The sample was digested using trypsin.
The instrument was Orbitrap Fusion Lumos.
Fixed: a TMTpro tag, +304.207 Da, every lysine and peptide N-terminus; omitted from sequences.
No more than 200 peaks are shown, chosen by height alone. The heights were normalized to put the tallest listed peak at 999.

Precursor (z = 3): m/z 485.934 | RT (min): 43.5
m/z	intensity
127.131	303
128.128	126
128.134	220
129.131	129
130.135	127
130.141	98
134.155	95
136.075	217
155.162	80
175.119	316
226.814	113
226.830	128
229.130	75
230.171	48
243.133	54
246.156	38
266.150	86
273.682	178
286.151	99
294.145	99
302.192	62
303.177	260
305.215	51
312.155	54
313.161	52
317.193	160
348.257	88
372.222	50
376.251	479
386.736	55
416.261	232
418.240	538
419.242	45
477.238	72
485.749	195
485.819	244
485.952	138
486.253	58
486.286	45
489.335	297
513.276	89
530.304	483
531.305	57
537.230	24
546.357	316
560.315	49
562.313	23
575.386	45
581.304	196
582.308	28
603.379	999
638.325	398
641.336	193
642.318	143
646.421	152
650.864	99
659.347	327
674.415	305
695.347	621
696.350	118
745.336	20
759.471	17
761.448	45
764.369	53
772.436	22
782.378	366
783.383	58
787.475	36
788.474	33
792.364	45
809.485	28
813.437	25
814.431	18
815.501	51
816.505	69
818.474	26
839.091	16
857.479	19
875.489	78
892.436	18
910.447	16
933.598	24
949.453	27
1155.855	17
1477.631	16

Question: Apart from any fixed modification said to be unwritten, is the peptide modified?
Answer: Modifications to report: none.

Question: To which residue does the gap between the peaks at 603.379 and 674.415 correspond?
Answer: They sit 71.036 apart, and that matches alanine (A) (residue mass 71.037).

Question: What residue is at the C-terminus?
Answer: It is arginine (R).

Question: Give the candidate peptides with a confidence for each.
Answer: ALGGASGGYTAAR, probability 99%

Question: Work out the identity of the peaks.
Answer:
reporter: 127.131
reporter: 128.128
reporter: 128.134
reporter: 129.131
reporter: 130.135
reporter: 130.141
reporter: 134.155
Y immonium: 136.075
y1: 175.119
y2-17: 229.130
y2: 246.156
whole tag: 305.215
y3: 317.193
a1: 348.257
b1: 376.251
y4: 418.240
y4 isotope: 419.242
b2: 489.335
b3: 546.357
a4: 575.386
y5: 581.304
y5 isotope: 582.308
b4: 603.379
y6: 638.325
a5: 646.421
b5: 674.415
y7: 695.347
y7 isotope: 696.350
b6: 761.448
y8-18: 764.369
y8: 782.378
y8 isotope: 783.383
b7: 818.474
b8-18: 857.479
b8: 875.489
y11-18: 949.453